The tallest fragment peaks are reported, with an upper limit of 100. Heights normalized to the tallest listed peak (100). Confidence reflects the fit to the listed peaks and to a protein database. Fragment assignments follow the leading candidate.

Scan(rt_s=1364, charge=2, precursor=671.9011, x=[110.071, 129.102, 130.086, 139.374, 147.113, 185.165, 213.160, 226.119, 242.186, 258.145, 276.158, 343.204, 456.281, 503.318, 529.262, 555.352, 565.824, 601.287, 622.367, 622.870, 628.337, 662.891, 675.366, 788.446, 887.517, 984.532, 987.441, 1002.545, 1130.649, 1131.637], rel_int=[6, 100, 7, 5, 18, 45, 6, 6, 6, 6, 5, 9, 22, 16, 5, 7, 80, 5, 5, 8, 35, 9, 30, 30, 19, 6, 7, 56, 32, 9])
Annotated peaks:
y1-18	129.102
y1-17	130.086
y1	147.113
a2	185.165
b2	213.160
internal IK	242.186
y2-18	258.145
y2	276.158
b4	456.281
y4	503.318
b5	555.352
y10(2+)	565.824
y11(2+)	622.367
precursor-18(2+)	662.891
y6	675.366
y7	788.446
y8	887.517
y9-18	984.532
y9	1002.545
y10	1130.649
Top hit: VIKDVLGDKVEK
How sure: 99%
Monoisotopic mass: 1341.7868 Da; Error: +0.7 ppm; Matched intensity: 84%; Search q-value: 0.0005

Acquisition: The digesting enzyme was trypsin. Analysis was carried out on Q Exactive HF.